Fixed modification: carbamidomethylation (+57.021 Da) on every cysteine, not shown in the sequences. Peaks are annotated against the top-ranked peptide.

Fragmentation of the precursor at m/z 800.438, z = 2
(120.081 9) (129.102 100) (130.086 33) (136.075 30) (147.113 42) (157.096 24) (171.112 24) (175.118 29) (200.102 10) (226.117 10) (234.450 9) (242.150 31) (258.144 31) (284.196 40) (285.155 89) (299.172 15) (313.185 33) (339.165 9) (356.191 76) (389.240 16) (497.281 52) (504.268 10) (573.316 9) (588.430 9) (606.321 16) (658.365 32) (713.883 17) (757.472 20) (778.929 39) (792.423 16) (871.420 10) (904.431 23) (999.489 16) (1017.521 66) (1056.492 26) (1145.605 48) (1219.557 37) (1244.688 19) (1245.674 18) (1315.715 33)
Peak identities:
147.113 y1 +K
389.240 y3 +LE
504.268 y4 +D
904.431 y7 +ERD
1017.521 y8 +L
1145.605 y9 +K
573.316 y9 2+
1244.688 y10 +V
1315.715 y11 +A
658.365 y11 2+
157.096 b1 +[Carbamyl]-L
285.155 b2 +Q
356.191 b3 +A
606.321 b10 2+
130.086 y1-NH3
258.144 y2-H2O
713.883 y12-NH3 2+
339.165 b3-NH3
129.102 a1
171.112 internal AV
200.102 internal QA
299.172 internal QAV
Putative peptide: [Carbamyl]-LQAVKLERDDLEK 0.99
Mods: carbamylation on the N-terminus
Molecular formula: C68H118N20O24
Source protein: Spectrin alpha chain, erythrocytic 1 (SPTA1, P02549)
Residues: 1370-1382
Protein's organism: Homo sapiens
Precursor neutral mass: 1598.861 Da

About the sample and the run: Source species: Homo sapiens. Conditions of this sample: material: lung tissue; clinical group: adjacent non-tumor lung; method: label-free LC-MS/MS, Q Exactive, basic reversed-phase fractionation; fraction: bRPLC fraction 08. The digesting enzyme was trypsin. The fragmentation method was HCD.